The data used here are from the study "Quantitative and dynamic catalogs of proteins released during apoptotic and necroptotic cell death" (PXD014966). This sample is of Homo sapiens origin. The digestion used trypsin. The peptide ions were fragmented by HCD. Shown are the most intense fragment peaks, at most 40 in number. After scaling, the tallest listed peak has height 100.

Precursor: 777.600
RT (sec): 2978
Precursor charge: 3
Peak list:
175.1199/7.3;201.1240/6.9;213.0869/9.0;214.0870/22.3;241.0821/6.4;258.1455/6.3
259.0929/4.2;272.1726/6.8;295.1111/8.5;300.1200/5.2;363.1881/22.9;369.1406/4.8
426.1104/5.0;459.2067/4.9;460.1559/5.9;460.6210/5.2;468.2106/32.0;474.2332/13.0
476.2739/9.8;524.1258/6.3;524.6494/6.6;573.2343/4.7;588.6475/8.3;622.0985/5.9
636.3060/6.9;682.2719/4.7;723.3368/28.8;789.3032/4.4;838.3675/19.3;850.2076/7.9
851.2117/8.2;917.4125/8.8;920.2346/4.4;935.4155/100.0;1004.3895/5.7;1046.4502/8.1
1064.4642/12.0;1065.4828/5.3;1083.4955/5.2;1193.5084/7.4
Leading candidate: FM[+15.9949]C[+57.0215]NLDC[+57.0215]QEEPDSC[+57.0215]ISEK and an iron(III) ion in place of three protons (+52.911 Da), position not fixed by the fragments (strong, 90%)
Organism: Homo sapiens
Explained peaks: y3 +SEK = 363.1881, y4 +I = 476.2739, y5 +C[+57.0215] = 636.3060, y6 +S = 723.3368, y7 +D = 838.3675, y8 +P = 935.4155, y8 2+ = 468.2106, y9 +E = 1064.4642, y10 +E = 1193.5084, b2 +FM[+15.9949] = 295.1111, b5 +C[+57.0215]NL = 682.2719, b6 +D[+52.9115] = 850.2076, y2-H2O = 258.1455, y8-H2O = 917.4125, y8-H2O 2+ = 459.2067, y9-H2O = 1046.4502, int. IS = 201.1240, int. PD = 213.0869, int. EE-H2O = 241.0821, int. EE = 259.0929, int. PDS = 300.1200, int. PDSC[+57.0215]I = 573.2343, b6 13C = 851.2117